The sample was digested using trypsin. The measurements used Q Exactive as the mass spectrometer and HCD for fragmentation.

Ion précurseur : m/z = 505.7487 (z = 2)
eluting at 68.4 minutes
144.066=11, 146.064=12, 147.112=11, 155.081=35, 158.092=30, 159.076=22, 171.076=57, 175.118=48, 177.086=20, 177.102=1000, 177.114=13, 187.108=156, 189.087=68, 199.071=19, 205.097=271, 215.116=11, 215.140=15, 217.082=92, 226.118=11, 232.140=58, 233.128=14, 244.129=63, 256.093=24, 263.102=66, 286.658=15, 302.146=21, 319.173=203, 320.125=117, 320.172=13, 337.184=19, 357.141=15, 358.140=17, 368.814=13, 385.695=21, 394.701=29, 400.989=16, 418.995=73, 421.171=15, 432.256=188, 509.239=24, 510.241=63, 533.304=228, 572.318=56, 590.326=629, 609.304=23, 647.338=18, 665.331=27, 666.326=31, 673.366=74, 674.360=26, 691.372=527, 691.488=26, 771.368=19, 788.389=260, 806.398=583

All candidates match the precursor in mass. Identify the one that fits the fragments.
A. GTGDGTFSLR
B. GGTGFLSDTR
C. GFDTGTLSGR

Choose C, GFDTGTLSGR.

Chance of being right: 99%
Explained peaks:
y1-NH3 158.092
internal-TG 159.076
y1 175.118
a2 177.102
internal-DT-CO 189.087
internal-DT-H2O 199.071
b2 205.097
y2-NH3 215.116
internal-TL 215.140
internal-DT 217.082
y2 232.140
internal-FD 263.102
y6-H2O(2+) 286.658
y3-NH3 302.146
y3 319.173
b3 320.125
y7-H2O(2+) 337.184
y8-H2O(2+) 394.701
b4 421.171
y4 432.256
y5 533.304
y6-H2O 572.318
y6 590.326
y7-H2O 673.366
y7 691.372
y8-H2O 788.389
y8 806.398